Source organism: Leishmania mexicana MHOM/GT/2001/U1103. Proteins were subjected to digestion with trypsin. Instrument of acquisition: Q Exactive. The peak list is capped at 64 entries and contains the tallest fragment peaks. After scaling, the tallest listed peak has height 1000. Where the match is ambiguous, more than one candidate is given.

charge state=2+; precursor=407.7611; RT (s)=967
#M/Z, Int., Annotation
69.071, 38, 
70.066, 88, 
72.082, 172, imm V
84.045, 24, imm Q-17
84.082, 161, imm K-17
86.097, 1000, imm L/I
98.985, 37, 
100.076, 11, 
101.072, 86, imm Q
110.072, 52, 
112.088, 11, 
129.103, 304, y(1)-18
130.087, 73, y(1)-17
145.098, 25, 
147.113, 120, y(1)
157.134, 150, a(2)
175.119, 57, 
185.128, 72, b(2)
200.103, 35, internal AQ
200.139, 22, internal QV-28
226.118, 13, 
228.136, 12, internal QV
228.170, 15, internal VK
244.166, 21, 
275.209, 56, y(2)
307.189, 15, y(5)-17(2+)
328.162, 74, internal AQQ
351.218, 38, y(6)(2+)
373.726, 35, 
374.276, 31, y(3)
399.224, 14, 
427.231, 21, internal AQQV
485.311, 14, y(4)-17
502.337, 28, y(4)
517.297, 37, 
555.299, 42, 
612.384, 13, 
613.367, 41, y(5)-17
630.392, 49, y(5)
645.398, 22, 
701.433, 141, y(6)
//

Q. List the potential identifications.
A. IAQQVKK 99%